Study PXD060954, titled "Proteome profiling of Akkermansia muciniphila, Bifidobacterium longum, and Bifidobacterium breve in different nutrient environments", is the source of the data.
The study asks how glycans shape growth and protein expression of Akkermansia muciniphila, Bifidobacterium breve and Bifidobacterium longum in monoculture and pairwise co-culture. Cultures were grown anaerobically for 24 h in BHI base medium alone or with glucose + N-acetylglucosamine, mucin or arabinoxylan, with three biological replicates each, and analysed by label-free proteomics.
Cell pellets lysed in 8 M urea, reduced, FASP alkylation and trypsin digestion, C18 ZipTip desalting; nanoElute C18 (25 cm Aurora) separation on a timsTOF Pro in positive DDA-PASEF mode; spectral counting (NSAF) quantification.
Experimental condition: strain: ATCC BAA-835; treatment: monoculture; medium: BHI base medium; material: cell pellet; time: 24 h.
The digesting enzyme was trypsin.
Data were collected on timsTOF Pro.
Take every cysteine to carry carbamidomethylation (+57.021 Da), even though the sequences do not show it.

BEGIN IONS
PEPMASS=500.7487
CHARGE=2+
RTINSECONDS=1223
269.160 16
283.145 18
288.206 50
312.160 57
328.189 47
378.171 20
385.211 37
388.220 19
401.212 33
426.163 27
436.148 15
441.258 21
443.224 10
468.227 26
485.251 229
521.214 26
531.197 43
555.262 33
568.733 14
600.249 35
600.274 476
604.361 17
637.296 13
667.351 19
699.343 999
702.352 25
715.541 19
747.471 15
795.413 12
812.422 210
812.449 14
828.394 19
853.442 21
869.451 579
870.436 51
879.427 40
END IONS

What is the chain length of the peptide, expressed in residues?
8 residues long.

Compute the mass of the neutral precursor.
First m/z − 1.00728, then × 2: 999.483 Da.

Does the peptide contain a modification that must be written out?
Modifications to report: none.

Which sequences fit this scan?
MGIVDYFR, firm

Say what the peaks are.
m/z 485.25: y3
m/z 600.27: y4
m/z 699.34: y5
m/z 812.42: y6
m/z 869.45: y7
m/z 468.23: y3-17
m/z 795.41: y6-17
m/z 426.16: internal DYF